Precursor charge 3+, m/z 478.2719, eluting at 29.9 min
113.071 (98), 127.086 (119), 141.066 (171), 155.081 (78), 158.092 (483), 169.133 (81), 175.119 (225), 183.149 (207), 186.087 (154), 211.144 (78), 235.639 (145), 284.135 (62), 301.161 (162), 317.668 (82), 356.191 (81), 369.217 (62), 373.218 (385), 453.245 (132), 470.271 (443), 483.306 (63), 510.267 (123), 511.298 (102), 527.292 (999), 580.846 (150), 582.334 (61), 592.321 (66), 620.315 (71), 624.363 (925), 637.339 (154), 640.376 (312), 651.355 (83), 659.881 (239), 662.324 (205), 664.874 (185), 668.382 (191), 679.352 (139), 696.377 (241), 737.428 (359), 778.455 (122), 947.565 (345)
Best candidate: NASGRPLPLGPPTR (confidence 0.99)
Mods: none; Elemental formula: C62H105N21O18; Theoretical neutral mass: 1431.7946 Da; Precursor mass error: -0.5 ppm; Backbone bonds with an ion: 10 of 13; Measured neutral mass: 1431.794 Da; Residues whose order the peaks leave open: G4-R5, P6-L7, P12-T13
Assigned peaks:
ion	m/z
internal GP-CO	127.09
internal GP	155.08
a2	158.09
y1	175.12
internal PL-CO	183.15
b2	186.09
internal PL	211.14
y4++	235.64
internal SGR	301.16
y3-NH3	356.19
y7++	369.22
y3	373.22
y4-NH3	453.25
y4	470.27
y5-NH3	510.27
y5	527.29
y11++	580.85
y12++	624.36
y6	640.38
y13++	659.88
a7	668.38
b7-NH3	679.35
b7	696.38
y7	737.43
y9	947.57

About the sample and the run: Sample conditions: run type: standard. Acquired with HCD fragmentation. These are synthetic peptides, not a digest.